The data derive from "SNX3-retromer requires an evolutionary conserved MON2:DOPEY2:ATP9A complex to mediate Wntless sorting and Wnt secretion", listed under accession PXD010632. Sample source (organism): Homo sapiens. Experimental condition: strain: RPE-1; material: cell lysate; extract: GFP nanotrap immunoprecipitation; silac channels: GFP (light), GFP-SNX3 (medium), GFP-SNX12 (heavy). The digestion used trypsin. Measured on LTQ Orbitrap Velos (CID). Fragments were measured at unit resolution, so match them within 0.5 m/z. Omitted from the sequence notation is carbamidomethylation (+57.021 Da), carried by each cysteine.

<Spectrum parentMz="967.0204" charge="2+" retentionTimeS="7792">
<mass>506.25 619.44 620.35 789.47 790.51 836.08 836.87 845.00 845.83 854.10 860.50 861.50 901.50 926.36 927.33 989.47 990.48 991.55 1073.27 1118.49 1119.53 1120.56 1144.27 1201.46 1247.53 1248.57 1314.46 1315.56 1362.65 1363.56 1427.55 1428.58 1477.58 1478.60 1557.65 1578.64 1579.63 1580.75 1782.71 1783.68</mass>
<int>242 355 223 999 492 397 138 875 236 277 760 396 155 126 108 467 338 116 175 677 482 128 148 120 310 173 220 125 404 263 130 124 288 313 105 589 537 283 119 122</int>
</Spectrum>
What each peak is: 506.25 y4+, 619.44 y5+, 789.47 y7+, 790.51 y7+ isotope, 854.10 y15++, 860.50 y8+, 861.50 y8+ isotope, 901.50 y16-H2O++, 926.36 b8-H2O+, 989.47 y9+, 990.48 y9+ isotope, 1073.27 b9+, 1118.49 y10+, 1119.53 y10+ isotope, 1144.27 b10+, 1201.46 b11+, 1247.53 y11+, 1248.57 y11+ isotope, 1314.46 b12+, 1315.56 b12+ isotope, 1362.65 y12+, 1363.56 y12+ isotope, 1427.55 b13+, 1428.58 b13+ isotope, 1477.58 y13+, 1478.60 y13+ isotope, 1578.64 y14+, 1579.63 y14+ isotope, 1782.71 b16+, 1783.68 b16+ isotope
Call: LLQTDDEEEAGLLELLK[Label:2H(4)], probability 99%
Mods: a SILAC label on K17 | Calculated mass: 1932.0241 Da | Precursor mass error: +1.1 ppm | Bond coverage: 13 of 16 | Protein match: Exportin-2 (CSE1L, P55060) | Location: 252-268 | Taxon: Homo sapiens | Precursor neutral mass: 1932.026 Da | Residues the ladder does not order: E14-L16